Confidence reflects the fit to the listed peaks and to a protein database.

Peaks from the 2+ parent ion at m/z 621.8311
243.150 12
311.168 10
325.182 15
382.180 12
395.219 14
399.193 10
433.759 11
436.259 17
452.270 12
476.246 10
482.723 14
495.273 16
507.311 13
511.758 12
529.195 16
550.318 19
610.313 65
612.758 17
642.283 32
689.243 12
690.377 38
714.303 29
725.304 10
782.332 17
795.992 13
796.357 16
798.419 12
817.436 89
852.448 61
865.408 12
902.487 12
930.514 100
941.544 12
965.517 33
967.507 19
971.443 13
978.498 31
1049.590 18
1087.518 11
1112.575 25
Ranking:
  PFHPPLQLFF | probable, 90%
PTMs: none; Formula: C65H87N13O12; Intensity explained: 24%; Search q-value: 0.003; Source protein: Katanin-interacting protein (KATNIP, O60303); Location: 546-555; Protein's organism: Homo sapiens; Neutral mass: 1241.648 Da; Residues whose order the peaks leave open: P1-H3, P4-Q7
Explained peaks: 382.180 b3, 436.259 int(PPLQ), 817.436 b7, 930.514 b8

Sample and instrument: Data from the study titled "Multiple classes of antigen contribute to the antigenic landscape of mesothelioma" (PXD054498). The sample was sourced from Homo sapiens. Sample conditions: material: pleural effusion cells; clinical group: epithelioid malignant pleural mesothelioma; extract: HLA class I peptides (W6/32 immunoprecipitation). Was there a digestion step? No, the peptides were measured without protease treatment. Acquisition was done on Bruker Daltonics timsTOF series.